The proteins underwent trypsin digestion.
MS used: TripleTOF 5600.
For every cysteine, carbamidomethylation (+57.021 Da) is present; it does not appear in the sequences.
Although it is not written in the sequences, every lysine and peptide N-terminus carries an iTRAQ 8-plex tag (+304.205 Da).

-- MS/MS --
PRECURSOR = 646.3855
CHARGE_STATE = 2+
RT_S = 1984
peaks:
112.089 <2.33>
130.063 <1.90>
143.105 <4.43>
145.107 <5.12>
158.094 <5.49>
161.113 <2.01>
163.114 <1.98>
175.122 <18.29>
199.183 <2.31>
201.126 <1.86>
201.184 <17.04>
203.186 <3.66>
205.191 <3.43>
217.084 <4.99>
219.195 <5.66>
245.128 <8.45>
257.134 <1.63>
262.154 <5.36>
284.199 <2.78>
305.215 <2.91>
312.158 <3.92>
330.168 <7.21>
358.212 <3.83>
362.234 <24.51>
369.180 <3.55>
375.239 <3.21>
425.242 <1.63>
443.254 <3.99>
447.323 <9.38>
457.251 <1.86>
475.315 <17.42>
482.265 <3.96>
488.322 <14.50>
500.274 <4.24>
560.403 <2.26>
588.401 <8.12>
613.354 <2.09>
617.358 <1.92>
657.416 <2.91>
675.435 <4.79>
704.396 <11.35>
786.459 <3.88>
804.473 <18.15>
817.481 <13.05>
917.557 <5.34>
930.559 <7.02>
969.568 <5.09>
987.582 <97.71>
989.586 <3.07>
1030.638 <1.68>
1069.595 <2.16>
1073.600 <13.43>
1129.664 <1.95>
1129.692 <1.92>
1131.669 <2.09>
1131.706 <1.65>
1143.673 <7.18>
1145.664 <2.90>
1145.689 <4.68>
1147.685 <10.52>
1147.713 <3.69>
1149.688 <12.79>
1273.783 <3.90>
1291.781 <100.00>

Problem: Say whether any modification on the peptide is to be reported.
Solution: No reportable modification.

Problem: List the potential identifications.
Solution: GLISEIISR
Probability correct: 99%

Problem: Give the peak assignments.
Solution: 175.122 [y1], 262.154 [y2], 375.239 [y3], 488.322 [y4], 617.358 [y5], 704.396 [y6], 817.481 [y7], 930.559 [y8], 362.234 [b1], 475.315 [b2], 588.401 [b3], 675.435 [b4], 804.473 [b5], 917.557 [b6], 1030.638 [b7], 158.094 [y1-NH3], 245.128 [y2-NH3], 358.212 [y3-NH3], 657.416 [b4-H2O], 786.459 [b5-H2O], 447.323 [a2], 560.403 [a3], 312.158 [int(ISE-H2O)], 330.168 [int(ISE)], 443.254 [int(LISE)], 112.089 [imm. R-NH3], 305.215 [cleaved tag]

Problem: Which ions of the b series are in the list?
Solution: b1, b2, b3, b4, b5, b6 and b7.